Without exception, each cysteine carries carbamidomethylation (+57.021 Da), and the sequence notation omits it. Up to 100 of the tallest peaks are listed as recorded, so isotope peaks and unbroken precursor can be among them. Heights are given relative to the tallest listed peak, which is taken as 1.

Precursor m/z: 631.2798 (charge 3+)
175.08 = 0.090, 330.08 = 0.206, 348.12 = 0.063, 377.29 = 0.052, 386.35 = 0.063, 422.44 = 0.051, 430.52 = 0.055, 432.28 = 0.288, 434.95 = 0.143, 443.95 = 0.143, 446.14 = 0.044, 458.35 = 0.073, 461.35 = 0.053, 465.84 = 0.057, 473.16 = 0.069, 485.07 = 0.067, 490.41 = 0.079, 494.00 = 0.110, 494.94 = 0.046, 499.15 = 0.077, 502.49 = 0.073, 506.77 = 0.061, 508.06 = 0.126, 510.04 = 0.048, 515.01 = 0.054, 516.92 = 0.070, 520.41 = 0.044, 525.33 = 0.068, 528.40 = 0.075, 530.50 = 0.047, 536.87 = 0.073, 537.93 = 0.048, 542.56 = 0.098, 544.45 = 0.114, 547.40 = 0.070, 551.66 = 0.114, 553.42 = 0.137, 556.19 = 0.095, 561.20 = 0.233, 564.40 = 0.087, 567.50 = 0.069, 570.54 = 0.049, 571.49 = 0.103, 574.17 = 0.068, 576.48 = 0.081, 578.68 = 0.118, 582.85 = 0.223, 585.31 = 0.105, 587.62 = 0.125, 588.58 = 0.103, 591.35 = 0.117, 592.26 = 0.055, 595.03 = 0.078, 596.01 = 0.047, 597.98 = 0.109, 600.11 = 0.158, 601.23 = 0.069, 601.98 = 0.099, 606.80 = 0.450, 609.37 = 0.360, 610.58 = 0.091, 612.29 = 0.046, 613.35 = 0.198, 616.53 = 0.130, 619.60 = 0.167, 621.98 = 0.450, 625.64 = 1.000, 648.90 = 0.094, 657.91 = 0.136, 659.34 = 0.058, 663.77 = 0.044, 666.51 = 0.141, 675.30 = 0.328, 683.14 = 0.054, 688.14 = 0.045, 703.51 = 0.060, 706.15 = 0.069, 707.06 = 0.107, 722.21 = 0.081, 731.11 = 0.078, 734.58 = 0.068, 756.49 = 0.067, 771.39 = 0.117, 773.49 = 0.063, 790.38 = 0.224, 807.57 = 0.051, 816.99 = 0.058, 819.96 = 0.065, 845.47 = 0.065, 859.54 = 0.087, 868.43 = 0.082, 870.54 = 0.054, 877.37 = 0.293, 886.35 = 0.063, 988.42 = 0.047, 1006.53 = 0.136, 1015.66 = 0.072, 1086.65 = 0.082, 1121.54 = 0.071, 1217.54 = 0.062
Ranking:
1) ELREKDDESDNEGAER | 99%
Formula: C73H118N24O35
Theoretical neutral mass: 1890.8191 Da
Bond coverage: 9 of 15
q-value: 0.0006
Observed mass: 1890.818 Da
Explained peaks: 175.08 is y1, 432.28 is y4, 443.95 is b7^2+, 528.40 is b4, 551.66 is b9^2+, 561.20 is y5 or y10^2+, 609.37 is b10^2+, 625.64 is precursor-18^3+, 666.51 is b11^2+, 675.30 is y6, 771.39 is b6, 790.38 is y7, 859.54 is b15^2+, 868.43 is b7-18, 877.37 is y8, 886.35 is b7, 988.42 is y9-18, 1006.53 is y9, 1121.54 is y10, 1217.54 is b10

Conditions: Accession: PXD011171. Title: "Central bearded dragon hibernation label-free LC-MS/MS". The material is from Pogona vitticeps. Proteins were cut into peptides with trypsin. Spectra from Orbitrap Fusion Lumos. Fragment m/z values are accurate only to about 0.5.